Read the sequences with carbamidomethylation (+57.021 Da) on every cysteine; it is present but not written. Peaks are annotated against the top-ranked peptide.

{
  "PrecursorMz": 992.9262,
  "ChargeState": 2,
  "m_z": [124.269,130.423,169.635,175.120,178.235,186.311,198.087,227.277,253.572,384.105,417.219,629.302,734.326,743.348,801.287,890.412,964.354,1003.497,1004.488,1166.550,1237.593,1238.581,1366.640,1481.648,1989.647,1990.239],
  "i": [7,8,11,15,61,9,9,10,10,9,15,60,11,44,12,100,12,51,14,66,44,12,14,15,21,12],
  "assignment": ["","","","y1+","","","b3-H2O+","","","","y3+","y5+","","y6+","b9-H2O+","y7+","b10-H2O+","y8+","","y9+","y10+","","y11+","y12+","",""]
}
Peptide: GGTAGCDEAYIFNPDNQR
Probability correct: 99%
Chemical formula: C82H121N25O31S; Monoisotopic mass: 1983.8381 Da; Protein: Integrin beta (LOC113504609, A0A7E5WQ73); Stretches of unproven order: G1-C6, P14-D15, N16-Q17

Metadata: Species in the dataset: Spodoptera frugiperda and Trichoplusia ni. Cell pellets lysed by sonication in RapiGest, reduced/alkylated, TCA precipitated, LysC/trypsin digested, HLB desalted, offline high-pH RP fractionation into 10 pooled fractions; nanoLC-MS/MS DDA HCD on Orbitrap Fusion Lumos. Sample details: strain: High Five; material: cells; extract: tryptic peptides, high pH reversed-phase prefractionated; method: MaxQuant Andromeda peak list, HCD FTMS. Cleavage enzyme: trypsin. Fragment peaks have been charge-reduced to 1+ wherever their charge could be determined.